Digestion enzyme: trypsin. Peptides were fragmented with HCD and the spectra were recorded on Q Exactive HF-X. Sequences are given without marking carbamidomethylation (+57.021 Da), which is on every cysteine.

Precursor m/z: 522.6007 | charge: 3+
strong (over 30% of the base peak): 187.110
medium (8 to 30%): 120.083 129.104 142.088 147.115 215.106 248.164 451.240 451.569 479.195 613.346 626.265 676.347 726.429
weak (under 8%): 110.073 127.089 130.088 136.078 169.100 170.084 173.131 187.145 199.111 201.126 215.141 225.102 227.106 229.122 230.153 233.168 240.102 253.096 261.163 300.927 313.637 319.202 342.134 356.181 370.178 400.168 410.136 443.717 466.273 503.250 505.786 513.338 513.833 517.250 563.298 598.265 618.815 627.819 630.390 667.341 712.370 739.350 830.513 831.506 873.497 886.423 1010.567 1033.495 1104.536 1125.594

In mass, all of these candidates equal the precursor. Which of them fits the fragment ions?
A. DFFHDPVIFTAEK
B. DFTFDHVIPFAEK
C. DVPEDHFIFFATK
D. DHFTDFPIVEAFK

DVPEDHFIFFATK (C). Counting the matched b and y ions gives 1 for A, 1 for B, 13 for C and 3 for D.

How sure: 99%
Ions assigned: a2 = 187.110, y11 2+ = 676.347, immonium F = 120.083, b2 = 215.106, y5 = 613.346, y1 = 147.115, y2 = 248.164, internal-PEDHF = 626.265, internal-PEDH = 479.195, y1-H2O = 129.104, y6 = 726.429, y3 = 319.202, y1-NH3 = 130.088, internal-PEDHFI = 739.350, y4 = 466.273, y7 = 873.497, internal-PED = 342.134, internal-PE-CO = 199.111, internal-PE = 227.106, y9 2+ = 563.298, y10 2+ = 627.819, y10-H2O 2+ = 618.815, y11-H2O 2+ = 667.341, internal-DH = 253.096, y8 2+ = 505.786, immonium H = 110.073, y9 = 1125.594, y2-H2O = 230.153, internal-FI-CO = 233.168, y8 = 1010.567, internal-FI = 261.163, internal-DHF = 400.168, internal-DH-CO = 225.102